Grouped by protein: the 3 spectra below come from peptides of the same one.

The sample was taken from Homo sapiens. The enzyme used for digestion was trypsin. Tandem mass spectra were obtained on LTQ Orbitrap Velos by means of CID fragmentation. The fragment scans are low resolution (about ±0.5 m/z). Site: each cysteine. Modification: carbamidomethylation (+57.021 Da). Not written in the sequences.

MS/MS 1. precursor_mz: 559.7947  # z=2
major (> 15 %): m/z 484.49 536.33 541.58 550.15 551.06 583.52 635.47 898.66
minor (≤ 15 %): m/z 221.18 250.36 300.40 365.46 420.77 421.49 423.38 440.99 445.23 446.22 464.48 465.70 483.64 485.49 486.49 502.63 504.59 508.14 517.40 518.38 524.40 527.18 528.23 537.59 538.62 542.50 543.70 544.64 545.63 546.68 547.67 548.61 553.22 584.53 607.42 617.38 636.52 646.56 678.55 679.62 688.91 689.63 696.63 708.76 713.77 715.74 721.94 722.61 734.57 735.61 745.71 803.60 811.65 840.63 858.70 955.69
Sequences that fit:
1) YGSDIVPFSK[+6.0201] - 99%
Identified fragments: 221.18 b2; 423.38 b4; 440.99 y8-H2O^2; 484.49 y4; 485.49 y4 13C; 518.38 b5-H2O; 536.33 b5; 551.06 prec-H2O^2; 583.52 y5; 584.53 y5 13C; 607.42 a6; 617.38 b6-H2O; 635.47 b6; 636.52 b6 13C; 678.55 y6-H2O; 696.63 y6; 811.65 y7; 898.66 y8; 955.69 y9

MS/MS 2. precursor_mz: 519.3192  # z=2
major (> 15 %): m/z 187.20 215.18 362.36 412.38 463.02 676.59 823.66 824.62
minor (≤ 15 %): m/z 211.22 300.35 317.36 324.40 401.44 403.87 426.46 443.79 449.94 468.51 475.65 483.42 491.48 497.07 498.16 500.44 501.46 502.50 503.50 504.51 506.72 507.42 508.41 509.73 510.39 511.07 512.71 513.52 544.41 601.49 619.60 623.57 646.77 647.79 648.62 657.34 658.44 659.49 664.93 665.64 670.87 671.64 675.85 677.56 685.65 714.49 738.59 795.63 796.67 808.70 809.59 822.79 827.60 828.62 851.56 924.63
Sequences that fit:
1) TLFPLIEAK[+6.0201] - 90%
Identified fragments: 187.20 a2; 215.18 b2; 362.36 b3; 412.38 y7^2; 510.39 prec-H2O^2; 676.59 y6; 677.56 y6 13C; 685.65 b6; 823.66 y7; 824.62 y7 13C

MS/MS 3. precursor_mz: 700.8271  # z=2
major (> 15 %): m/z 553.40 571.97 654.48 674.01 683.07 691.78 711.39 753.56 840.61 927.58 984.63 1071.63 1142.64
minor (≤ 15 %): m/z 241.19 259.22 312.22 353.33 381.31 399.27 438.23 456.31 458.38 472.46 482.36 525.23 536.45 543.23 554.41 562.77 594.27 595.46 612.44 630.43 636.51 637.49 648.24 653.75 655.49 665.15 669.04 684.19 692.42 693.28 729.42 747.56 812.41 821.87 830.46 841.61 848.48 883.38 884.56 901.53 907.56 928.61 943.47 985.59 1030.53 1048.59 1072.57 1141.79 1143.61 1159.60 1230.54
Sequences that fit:
1) EEASGSSVTAEEAK[+6.0201] - 99%
Identified fragments: 241.19 b2-H2O; 259.22 b2; 312.22 b3-H2O; 353.33 y3; 399.27 b4-H2O; 456.31 b5-H2O; 482.36 y4; 543.23 b6-H2O; 553.40 y5; 554.41 y5 13C; 571.97 y12^2; 630.43 b7-H2O; 648.24 b7; 654.48 y6; 655.49 y6 13C; 691.78 prec-H2O^2; 729.42 b8-H2O; 747.56 b8; 753.56 y7; 830.46 b9-H2O; 840.61 y8; 841.61 y8 13C; 848.48 b9; 901.53 b10-H2O; 927.58 y9; 928.61 y9 13C; 984.63 y10; 985.59 y10 13C; 1030.53 b11-H2O; 1048.59 b11; 1071.63 y11; 1072.57 y11 13C; 1142.64 y12; 1143.61 y12 13C; 1159.60 b12-H2O; 1230.54 b13-H2O

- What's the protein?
  X-ray repair cross-complementing protein 5 (XRCC5, P13010).

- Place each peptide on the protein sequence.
  YGSDIVPFSK (316-325), TLFPLIEAK (535-543), EEASGSSVTAEEAK (689-702).

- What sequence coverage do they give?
  5%, that is 33 of 732 residues.